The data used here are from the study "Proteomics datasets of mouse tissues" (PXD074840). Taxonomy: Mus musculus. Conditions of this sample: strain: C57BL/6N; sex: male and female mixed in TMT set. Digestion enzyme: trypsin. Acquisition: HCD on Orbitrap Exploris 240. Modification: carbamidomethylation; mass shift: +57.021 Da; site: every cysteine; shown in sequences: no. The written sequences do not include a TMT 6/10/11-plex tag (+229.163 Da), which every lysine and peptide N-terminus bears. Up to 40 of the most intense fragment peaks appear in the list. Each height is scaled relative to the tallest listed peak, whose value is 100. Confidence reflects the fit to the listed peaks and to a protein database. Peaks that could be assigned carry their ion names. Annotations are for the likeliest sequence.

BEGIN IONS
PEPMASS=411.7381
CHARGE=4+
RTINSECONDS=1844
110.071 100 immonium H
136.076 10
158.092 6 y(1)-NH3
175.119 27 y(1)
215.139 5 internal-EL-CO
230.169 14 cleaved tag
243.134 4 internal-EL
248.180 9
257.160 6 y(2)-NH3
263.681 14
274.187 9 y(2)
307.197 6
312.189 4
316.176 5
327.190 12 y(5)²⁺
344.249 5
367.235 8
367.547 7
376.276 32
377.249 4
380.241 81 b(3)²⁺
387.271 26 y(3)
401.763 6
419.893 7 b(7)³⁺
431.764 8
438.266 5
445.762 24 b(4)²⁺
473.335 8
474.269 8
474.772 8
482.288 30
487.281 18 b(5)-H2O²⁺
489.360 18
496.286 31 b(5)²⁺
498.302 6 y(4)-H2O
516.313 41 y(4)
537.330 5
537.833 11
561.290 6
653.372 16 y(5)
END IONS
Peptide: KGDMTHELVR
Confidence in the match: 0.99
Modified residues: only the fixed ones
Formula: C65[13C]8H124N18[15N]2O20S
Bond coverage: 7 of 9
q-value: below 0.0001
Order not shown by the fragments: K1-D3